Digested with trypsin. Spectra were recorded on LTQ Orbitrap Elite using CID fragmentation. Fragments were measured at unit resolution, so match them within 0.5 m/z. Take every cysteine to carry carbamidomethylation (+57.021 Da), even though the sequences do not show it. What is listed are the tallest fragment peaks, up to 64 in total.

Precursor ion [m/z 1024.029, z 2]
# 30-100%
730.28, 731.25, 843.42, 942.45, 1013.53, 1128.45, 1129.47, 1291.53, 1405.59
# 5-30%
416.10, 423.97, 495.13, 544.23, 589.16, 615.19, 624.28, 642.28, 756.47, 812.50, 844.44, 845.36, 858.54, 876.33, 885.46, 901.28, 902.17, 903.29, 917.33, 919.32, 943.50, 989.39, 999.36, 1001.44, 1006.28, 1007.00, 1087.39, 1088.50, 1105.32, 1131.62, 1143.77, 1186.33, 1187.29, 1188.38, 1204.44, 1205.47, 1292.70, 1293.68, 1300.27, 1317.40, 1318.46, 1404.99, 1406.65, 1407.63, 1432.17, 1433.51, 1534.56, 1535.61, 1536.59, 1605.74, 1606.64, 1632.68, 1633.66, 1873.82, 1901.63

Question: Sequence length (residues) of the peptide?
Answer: The peptide is 19 residues long.

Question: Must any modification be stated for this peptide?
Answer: No, none to report.

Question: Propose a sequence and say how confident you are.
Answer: EALQAENYDAVIDAQGLVK
Chance of being right: 0.99

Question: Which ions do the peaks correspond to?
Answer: y4 at 416.10, y5 +Q at 544.23, y6 +A at 615.19, y7 +D at 730.28, y8 +I at 843.42, y9 +V at 942.45, y10 +A at 1013.53, y11 +D at 1128.45, y12 +Y at 1291.53, y13 +N at 1405.59, y14 +E at 1534.56, y15 +A at 1605.74, b6 at 642.28, b7 +N at 756.47, b8 +Y at 919.32, b10 +DA at 1105.32, b11 +V at 1204.44, b12 +I at 1317.40, y16-H2O^2 at 858.54, b4-H2O at 423.97, b5-H2O at 495.13, b6-H2O at 624.28, b8-H2O at 901.28, b10-H2O at 1087.39, b11-H2O at 1186.33, b11-NH3 at 1187.29, a9 at 1006.28, y7 13C at 731.25, y8 13C at 844.44, y9 13C at 943.50, y11 13C at 1129.47, b11-NH3 13C at 1188.38, b11 13C at 1205.47, y12 13C at 1292.70, b12 13C at 1318.46, y13 13C at 1406.65, y14 13C at 1535.61, y15 13C at 1606.64

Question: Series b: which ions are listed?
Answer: b6, b7, b8, b10, b11 and b12.

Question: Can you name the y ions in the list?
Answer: y4, y5, y6, y7, y8, y9, y10, y11, y12, y13, y14 and y15.

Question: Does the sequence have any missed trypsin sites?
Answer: None.